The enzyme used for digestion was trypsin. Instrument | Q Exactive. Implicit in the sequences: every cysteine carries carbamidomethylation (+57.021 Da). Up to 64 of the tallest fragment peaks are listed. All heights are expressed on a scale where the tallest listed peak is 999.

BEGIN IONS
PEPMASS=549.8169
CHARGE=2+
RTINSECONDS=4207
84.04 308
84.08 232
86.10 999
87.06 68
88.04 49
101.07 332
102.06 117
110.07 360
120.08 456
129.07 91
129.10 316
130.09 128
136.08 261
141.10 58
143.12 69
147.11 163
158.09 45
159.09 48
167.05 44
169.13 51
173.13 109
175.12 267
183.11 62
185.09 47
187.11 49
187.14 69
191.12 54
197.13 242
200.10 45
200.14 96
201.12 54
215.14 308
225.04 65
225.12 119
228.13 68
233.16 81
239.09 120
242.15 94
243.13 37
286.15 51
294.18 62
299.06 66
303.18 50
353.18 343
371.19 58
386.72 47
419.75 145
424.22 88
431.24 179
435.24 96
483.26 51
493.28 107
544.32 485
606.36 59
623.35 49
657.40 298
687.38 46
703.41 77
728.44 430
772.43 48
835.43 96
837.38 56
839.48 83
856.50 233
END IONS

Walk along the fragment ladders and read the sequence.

The precursor at m/z 549.8169 with charge 2+ has a neutral mass of 1097.619 Da.

Beginning at water plus a proton (19.018), read the y ions from the C-terminus:
y1 175.12: +156.10 = R
y2 303.18: +128.06 = Q
y3 431.24: +128.06 = Q
y4 544.32: +113.08 = L/I
y5 657.40: +113.08 = L/I
y6 728.44: +71.04 = A
y7 856.50: +128.06 = Q
Taking the last y ion from MH+ leaves 242.13 = a gap, perhaps E + L/I, or K + N

b ladder from the N-terminus, baseline proton = 1.007:
b2 243.13: +242.12 = a gap, perhaps E + L/I, or K + N
b3 371.19: +128.06 = Q

Partial sequence: <242.12>QALLQQR. Each L may be isoleucine.

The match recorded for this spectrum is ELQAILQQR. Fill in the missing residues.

Gap 242.12 -> EL (242.127)
The whole peptide comes to 1097.619 Da, against 1097.619 measured.

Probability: 99%
Annotation: imm. E-H2O 84.04, imm. L/I 86.10, imm. Q 101.07, a1+ 102.06, y1-NH3+ 158.09, y1+ 175.12, int. QA 200.10, a2+ 215.14, b2-H2O+ 225.12, int. LQ 242.15, b2+ 243.13, y2-NH3+ 286.15, y2+ 303.18, b3-H2O+ 353.18, b3+ 371.19, b4-H2O+ 424.22, y3+ 431.24, y4+ 544.32, y5+ 657.40, y6+ 728.44, y7-NH3+ 839.48, y7+ 856.50